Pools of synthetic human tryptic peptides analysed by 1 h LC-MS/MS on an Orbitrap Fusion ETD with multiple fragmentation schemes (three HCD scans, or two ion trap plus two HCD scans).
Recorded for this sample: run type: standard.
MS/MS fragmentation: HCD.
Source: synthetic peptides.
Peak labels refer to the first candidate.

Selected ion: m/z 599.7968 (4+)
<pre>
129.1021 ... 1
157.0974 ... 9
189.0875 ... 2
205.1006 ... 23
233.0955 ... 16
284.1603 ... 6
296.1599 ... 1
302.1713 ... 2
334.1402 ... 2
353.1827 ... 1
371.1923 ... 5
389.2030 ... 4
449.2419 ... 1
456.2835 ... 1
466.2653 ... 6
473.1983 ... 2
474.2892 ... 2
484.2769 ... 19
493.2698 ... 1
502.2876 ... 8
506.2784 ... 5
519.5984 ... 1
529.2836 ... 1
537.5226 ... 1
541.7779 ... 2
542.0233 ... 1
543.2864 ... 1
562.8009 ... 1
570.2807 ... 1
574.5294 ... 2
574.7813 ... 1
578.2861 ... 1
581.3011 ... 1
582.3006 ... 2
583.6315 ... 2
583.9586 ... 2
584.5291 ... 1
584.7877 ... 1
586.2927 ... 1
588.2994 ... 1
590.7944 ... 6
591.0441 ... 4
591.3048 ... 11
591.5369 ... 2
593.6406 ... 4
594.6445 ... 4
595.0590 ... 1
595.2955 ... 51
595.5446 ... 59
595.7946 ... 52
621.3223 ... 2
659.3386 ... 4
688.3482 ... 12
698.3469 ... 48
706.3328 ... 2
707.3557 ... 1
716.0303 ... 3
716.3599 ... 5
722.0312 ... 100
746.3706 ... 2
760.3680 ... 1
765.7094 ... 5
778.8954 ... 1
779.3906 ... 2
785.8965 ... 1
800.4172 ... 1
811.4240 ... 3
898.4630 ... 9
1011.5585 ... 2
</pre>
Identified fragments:
449.2419  y3
591.3048  y5
296.1599  y5++
706.3328  y6
659.3386  y11++
746.3706  y13++
583.6315  y15+++
621.3223  y16+++
688.3482  y18+++
722.0312  y19+++
541.7779  y19++++
765.7094  y20+++
233.0955  b2
334.1402  b3
205.1006  a2
595.5446  precursor-NH3++++
189.0875  TS internal
353.1827  EQL-H2O internal
371.1923  EQL internal
473.1983  SQEQ internal
484.2769  EQLL internal
595.7946  precursor-NH3++++ iso1
Likeliest peptide: TMTSNLEKSSQEQLLDAAHHR (confidence 99%)
Modified residues: none
Theoretical neutral mass: 2395.1550 Da
Precursor mass error: +1.3 ppm
Cleavages seen: 10 of 20
Measured neutral mass: 2395.158 Da
Order not fixed by the main ion series: S4-N5, E7-K8, Q11-L15, H19-R21